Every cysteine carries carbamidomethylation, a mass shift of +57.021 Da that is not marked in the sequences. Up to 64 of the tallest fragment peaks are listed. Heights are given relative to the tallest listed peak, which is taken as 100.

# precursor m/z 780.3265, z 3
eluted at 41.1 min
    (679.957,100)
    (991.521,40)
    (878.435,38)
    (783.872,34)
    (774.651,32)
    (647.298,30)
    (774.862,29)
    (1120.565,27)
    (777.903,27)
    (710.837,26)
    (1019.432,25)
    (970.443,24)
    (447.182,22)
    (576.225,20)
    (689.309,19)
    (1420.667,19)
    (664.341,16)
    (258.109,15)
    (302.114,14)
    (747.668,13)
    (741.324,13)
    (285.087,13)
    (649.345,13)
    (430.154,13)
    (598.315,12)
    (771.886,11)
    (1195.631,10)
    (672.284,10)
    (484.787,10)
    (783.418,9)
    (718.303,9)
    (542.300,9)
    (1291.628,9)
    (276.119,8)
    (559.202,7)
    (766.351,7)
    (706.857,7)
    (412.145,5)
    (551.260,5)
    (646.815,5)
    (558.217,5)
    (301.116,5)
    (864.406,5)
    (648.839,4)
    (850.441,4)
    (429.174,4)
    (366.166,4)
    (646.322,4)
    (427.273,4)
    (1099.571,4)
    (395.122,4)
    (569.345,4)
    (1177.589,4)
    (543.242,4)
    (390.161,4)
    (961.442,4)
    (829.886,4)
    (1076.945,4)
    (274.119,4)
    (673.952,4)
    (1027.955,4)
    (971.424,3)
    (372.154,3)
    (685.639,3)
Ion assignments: 274.119 (a2), 302.114 (b2), 427.273 (y7^2), 484.787 (y8^2), 542.300 (y9^2), 569.345 (y5), 649.345 (y11^2), 679.957 (y17^3), 706.857 (y12^2), 718.303 (y18^3), 747.668 (p-H3PO4^3), 774.651 (p-NH3^3), 829.886 (y14^2), 864.406 (y15-H3PO4^2), 970.443 (y17-H3PO4^2), 1019.432 (y17^2), 1027.955 (y18-H3PO4^2), 1076.945 (y18^2)
Candidate peptides: {"WDPDS[+79.9663]DMDVDDDRKPIPSR": "98%"}
Molecular formula: C94H144N27O39PS; Calculated mass: 2337.9573 Da; Precursor error: +0.2 ppm; Share of listed intensity explained: 33%; Bonds covered: 9 of 18

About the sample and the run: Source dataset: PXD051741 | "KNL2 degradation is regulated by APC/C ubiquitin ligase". Sample species: Arabidopsis thaliana. Digest: trypsin. The spectra were recorded on maXis.